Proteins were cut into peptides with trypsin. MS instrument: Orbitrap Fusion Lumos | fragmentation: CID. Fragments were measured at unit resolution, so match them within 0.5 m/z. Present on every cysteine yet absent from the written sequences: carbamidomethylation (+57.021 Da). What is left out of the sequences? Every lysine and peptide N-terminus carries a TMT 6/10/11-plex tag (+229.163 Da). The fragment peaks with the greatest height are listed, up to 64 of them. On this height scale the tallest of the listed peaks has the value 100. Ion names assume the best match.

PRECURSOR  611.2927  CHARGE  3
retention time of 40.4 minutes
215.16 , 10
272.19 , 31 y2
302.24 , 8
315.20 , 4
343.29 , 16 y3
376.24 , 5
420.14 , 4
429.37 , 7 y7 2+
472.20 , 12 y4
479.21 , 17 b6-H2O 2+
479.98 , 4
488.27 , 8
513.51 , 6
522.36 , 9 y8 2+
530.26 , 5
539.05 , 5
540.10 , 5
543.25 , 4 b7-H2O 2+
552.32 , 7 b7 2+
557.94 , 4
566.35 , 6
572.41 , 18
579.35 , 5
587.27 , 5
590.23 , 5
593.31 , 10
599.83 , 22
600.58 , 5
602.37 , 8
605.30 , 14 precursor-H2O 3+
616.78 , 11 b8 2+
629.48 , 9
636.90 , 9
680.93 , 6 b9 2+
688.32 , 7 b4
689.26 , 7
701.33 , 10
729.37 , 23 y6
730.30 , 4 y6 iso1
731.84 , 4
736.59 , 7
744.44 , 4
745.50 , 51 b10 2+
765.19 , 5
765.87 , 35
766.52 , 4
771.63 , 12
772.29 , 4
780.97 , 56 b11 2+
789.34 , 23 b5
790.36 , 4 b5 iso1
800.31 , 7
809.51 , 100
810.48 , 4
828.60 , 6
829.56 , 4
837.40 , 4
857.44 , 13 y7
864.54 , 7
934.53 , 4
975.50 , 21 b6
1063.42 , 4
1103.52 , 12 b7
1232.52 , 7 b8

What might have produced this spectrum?
EEEATWQEQEAPR - 99%

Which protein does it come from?
[F-actin]-monooxygenase MICAL2 (MICAL2, O94851), residues 1077 to 1089.

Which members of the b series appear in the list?
b4, b5, b6, b7, b8, b9, b10 and b11.